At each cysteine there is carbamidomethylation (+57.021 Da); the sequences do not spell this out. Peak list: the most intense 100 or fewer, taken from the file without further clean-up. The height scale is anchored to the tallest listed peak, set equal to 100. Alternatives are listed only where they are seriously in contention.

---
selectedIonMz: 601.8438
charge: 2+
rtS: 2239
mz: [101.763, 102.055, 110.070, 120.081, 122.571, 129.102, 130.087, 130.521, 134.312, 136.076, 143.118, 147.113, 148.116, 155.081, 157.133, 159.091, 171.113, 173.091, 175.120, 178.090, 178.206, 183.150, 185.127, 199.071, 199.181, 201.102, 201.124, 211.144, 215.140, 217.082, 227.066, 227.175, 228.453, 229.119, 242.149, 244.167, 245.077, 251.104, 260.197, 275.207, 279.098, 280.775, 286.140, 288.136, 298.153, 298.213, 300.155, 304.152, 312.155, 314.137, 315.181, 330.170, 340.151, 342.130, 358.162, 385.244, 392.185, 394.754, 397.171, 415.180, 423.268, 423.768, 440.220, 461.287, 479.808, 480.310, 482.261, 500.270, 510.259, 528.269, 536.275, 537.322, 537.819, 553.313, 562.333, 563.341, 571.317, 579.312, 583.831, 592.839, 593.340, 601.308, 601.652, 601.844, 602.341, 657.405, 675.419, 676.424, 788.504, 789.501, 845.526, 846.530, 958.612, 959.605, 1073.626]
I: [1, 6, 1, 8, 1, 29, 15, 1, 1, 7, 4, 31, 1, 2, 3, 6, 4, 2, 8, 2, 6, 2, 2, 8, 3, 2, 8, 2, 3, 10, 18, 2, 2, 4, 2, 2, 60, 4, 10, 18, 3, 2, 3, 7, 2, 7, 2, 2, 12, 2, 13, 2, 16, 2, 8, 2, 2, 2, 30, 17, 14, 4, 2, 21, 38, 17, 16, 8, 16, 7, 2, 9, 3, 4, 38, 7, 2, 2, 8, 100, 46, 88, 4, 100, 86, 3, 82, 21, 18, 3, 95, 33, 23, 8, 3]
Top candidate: EDIGILTWKK
Posterior probability: 99%
Elemental formula: C56H91N13O16
Stretches of unproven order: none
Identified fragments:
147.113,y1 +K
275.207,y2 +K
461.287,y3 +W
562.333,y4 +T
675.419,y5 +L
788.504,y6 +I
394.754,y6^2
845.526,y7 +G
423.268,y7^2
958.612,y8 +I
479.808,y8^2
1073.626,y9 +D
537.322,y9^2
245.077,b2 +ED
358.162,b3 +I
415.180,b4 +G
528.269,b5 +I
129.102,y1-18
130.087,y1-17
657.405,y5-18
227.066,b2-18
340.151,b3-18
397.171,b4-18
510.259,b5-18
102.055,a1
217.082,a2
330.170,a3
500.270,a5
592.839,precursor-18^2
601.844,precursor^2
143.118,int. IG-28
171.113,int. IG
199.181,int. IL-28
201.124,int. DI-28
215.140,int. LT
227.175,int. IL
229.119,int. DI
286.140,int. DIG
288.136,int. TW
315.181,int. WK
385.244,int. GILT
159.091,immonium W
148.116,y1 13C
423.768,y7^2 13C
480.310,y8^2 13C
537.819,y9^2 13C
563.341,y4 13C
593.340,precursor-18^2 13C
602.341,precursor^2 13C
676.424,y5 13C
789.501,y6 13C
846.530,y7 13C
959.605,y8 13C

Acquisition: The sample: run type: standard; material: synthetic tryptic peptide pool. Note that the data were acquired on Orbitrap Fusion ETD with HCD fragmentation. The sample consists of synthetic peptides.